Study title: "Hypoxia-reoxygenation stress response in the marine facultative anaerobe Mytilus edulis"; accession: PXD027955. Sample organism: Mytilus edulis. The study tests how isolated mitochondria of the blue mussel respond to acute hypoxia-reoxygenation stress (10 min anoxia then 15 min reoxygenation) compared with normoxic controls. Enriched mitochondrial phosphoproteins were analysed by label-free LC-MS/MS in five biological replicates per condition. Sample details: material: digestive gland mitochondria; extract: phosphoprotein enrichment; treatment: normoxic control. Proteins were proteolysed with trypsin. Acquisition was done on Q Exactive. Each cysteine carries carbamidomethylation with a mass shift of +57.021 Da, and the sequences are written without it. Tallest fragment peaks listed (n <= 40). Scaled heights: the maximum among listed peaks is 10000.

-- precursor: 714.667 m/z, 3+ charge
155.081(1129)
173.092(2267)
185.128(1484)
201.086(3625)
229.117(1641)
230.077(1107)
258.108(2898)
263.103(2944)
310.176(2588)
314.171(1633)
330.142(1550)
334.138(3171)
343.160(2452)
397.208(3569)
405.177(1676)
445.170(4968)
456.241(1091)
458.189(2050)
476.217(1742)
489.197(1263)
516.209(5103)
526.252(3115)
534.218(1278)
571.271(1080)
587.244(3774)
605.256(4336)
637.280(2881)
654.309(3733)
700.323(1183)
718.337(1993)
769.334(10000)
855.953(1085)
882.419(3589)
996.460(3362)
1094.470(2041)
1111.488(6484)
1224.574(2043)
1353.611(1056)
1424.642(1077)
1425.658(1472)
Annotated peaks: y(2) +YK = 310.176; y(3) +S = 397.208; y(4) +E = 526.252; y(5) +Q = 654.309; y(6) +D = 769.334; y(7) +L = 882.419; y(8) +N = 996.460; y(9) +D = 1111.488; y(10) +L = 1224.574; y(11) +E = 1353.611; y(12) +A = 1424.642; b(2) +EA = 201.086; b(5) +FDA = 534.218; b(6) +A = 605.256; b(7) +I = 718.337; y(5)-NH3 = 637.280; y(9)-NH3 = 1094.470; b(3)-H2O = 330.142; b(4)-H2O = 445.170; b(5)-H2O = 516.209; b(6)-H2O = 587.244; b(7)-H2O = 700.323; a(2) = 173.092; int(AI) = 185.128; int(LD) = 229.117; int(DN) = 230.077; int(QE) = 258.108; int(FD) = 263.103; int(IAE) = 314.171; int(AFD) = 334.138; int(LDN) = 343.160; int(AFDA) = 405.177; int(LDNL) = 456.241; int(DNLD) = 458.189
Top hit: EAFDAAIAELDNLDQESYK
Certainty: very high, 99%
PTMs: none; Formula: C93H140N22O36; Bonds covered: 14 of 18; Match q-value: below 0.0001; From protein: YWHAB_Q_Z (MEDL_42393, A0A8S3TGS3); Location: 202-220; Organism: Mytilus edulis; Precursor neutral mass: 2140.979 Da